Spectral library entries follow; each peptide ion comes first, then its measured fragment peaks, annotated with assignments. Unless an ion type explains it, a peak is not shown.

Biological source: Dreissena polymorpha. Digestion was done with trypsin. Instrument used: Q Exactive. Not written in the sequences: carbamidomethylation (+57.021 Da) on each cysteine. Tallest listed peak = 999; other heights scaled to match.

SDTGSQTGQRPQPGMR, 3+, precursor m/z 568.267
131.082(162) "int. TG-CO"
159.077(139) "int. TG"
175.072(347) "a2"
175.119(359) "y1"
203.066(532) "b2"
216.098(123) "int. SQ"
421.226(203) "y7++"
443.208(160) "y4-NH3"
460.233(286) "y4"
485.253(126) "y8++"
513.768(532) "y9++"
564.291(799) "y10++"
619.807(232) "y11-NH3++"
628.319(382) "y11++"
663.321(133) "y12-NH3++"
671.837(561) "y12++"
685.342(445) "y6"
691.340(156) "y13-H2O++"
700.346(999) "y13++"
741.863(145) "y14-H2O++"
750.870(727) "y14++"
808.384(158) "y15++"
1009.494(134) "y9-NH3"
ID confidence: 99%

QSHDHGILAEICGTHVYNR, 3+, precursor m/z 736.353
171.113(125) "int. GI"
175.119(440) "y1"
195.088(163) "int. HG"
239.113(253) "int. TH"
253.093(253) "int. HD"
338.181(394) "int. THV"
344.680(310) "y5++"
379.173(117) "b7-H2O++"
423.714(101) "y7++"
436.211(134) "b8-NH3++"
451.158(163) "b4-NH3"
452.224(398) "y3"
471.230(114) "b9-H2O++"
471.727(116) "b9-NH3++"
503.730(132) "y8++"
535.758(146) "b10-H2O++"
536.251(98) "b10-NH3++"
551.292(479) "y4"
560.268(120) "y9++"
688.354(496) "y5"
730.349(298) "prec-H2O+++"
775.345(115) "b7"
789.392(109) "y6"
846.422(794) "y7"
870.435(119) "y15++"
1006.450(999) "y8"
1070.506(109) "b10-H2O"
1071.484(279) "b10-NH3"
1119.541(278) "y9"
1231.549(113) "y10-NH3"
1248.579(126) "y10"
1319.607(276) "y11"
ID confidence: 99%

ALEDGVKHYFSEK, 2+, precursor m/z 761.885
110.071(249) "H immonium"
120.081(176) "F immonium"
129.102(635) "y1-H2O"
130.086(248) "y1-NH3"
136.076(227) "Y immonium"
147.113(412) "y1"
157.134(999) "a2"
185.128(540) "b2"
215.139(85) "int. LE-CO"
243.133(86) "int. LE"
258.144(167) "y2-H2O"
276.155(105) "y2"
301.127(106) "int. HY"
363.186(322) "y3"
510.256(282) "y4"
547.785(191) "y9++"
576.291(42) "int. KHYF"
585.297(42) "b6"
605.296(146) "y10++"
660.815(177) "y11-H2O++"
669.822(203) "y11++"
673.319(276) "y5"
726.362(121) "y12++"
752.876(127) "prec-H2O++"
792.368(90) "y6-H2O"
810.378(414) "y6"
832.428(211) "b8-H2O"
938.471(303) "y7"
1013.500(120) "b9"
1037.534(38) "y8"
1076.545(63) "y9-H2O"
1094.560(227) "y9"
1160.573(121) "b10"
1209.592(210) "y10"
1320.613(76) "y11-H2O"
1376.656(67) "b12"
ID confidence: 90%